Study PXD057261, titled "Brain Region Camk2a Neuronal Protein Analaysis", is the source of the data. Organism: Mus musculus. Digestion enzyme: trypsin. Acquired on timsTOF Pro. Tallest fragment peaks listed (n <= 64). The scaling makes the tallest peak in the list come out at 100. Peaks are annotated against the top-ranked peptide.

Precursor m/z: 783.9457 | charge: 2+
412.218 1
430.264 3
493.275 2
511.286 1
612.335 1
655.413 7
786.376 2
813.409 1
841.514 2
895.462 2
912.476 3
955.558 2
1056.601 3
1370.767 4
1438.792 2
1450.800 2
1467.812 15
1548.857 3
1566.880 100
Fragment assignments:
430.264  y4
655.413  y6
841.514  y8
955.558  y9
1056.601  y10
1370.767  y13
1467.812  y14
412.218  b4
511.286  b5
612.335  b6
813.409  b8
912.476  b9
1450.800  y14-NH3
493.275  b5-H2O
1566.880  p
Candidate peptides:
#1 VPQSVTNSVPKPVSK, very strong
Modified residues: none
Chemical formula: C69H119N19O22
Calculated mass: 1565.8777 Da
Protein: Rho GTPase-activating protein 32 (Arhgap32, Q811P8)
Position in protein: 323-337
Organism: Mus musculus
Observed mass: 1565.877 Da